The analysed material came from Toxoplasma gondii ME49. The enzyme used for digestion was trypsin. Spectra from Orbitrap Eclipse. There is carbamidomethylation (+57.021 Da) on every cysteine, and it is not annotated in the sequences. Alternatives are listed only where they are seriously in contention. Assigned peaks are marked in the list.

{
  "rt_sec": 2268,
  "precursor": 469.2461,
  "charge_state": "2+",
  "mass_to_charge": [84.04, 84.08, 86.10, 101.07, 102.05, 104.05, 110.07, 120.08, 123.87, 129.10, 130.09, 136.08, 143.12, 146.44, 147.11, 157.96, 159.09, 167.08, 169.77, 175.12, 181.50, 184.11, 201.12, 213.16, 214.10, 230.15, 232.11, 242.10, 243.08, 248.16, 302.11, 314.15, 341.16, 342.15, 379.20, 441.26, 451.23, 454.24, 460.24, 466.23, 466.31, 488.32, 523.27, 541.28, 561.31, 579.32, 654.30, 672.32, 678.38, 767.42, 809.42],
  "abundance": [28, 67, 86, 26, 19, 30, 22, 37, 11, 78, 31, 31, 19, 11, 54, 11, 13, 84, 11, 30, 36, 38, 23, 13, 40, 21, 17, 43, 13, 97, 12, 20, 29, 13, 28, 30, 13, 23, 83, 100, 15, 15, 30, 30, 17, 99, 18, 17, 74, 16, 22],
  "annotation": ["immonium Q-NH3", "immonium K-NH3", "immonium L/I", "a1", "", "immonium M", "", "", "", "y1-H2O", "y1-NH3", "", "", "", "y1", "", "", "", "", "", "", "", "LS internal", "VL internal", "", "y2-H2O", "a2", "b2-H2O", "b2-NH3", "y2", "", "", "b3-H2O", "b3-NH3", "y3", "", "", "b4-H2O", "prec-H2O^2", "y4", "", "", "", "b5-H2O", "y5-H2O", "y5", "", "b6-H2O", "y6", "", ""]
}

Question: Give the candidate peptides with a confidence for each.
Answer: QMVLSMTK [secure]